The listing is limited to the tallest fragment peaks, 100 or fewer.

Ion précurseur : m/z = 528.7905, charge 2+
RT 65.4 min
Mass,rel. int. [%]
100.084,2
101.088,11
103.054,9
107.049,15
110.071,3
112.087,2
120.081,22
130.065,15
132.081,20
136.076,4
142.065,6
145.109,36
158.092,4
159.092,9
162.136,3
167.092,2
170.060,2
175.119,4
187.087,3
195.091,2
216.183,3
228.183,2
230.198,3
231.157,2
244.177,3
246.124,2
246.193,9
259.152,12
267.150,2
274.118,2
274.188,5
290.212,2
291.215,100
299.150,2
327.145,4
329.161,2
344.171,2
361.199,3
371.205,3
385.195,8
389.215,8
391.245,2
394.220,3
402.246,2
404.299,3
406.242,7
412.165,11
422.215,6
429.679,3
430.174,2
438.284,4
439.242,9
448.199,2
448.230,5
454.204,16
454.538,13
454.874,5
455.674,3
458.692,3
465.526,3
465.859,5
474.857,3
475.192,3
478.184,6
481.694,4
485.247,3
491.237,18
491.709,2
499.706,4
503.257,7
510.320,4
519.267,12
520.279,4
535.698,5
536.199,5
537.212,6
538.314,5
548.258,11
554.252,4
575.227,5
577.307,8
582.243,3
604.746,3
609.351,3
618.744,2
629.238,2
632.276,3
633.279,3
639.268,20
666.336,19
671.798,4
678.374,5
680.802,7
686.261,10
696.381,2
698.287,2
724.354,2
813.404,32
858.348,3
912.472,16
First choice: (itraq4)-VFFASWR
Match probability: 0.99
Modified residues: an iTRAQ 4-plex tag on the N-terminus | Elemental formula: C50[13C]3H73N12[15N]O10 | Error: -0.9 ppm | Backbone bonds with an ion: 6 of 6 | Taxon: Homo sapiens | Neutral mass: 1055.566 Da
Fragment matches: 112.087 -> imm(R-NH3) | 120.081 -> imm(F) | 145.109 -> intact tag | 158.092 -> y1-NH3 | 159.092 -> imm(W) | 175.119 -> y1 | 216.183 -> a1 | 244.177 -> b1 | 344.171 -> y2-NH3 | 361.199 -> y2 | 391.245 -> b2 | 448.230 -> y3 | 510.320 -> a3 | 519.267 -> y4 | 520.279 -> p-NH3 2+ | 538.314 -> b3 | 609.351 -> b4 | 666.336 -> y5 | 678.374 -> b5-H2O | 696.381 -> b5 | 813.404 -> y6

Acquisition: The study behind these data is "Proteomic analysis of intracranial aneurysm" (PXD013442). organism=Homo sapiens. Sample details: material: brain vessel tissue; groups in itraq mix: control and three intracranial aneurysm subgroups (pooled). Protease for the digest: trypsin. Precursors were fragmented using HCD; instrument: LTQ Orbitrap.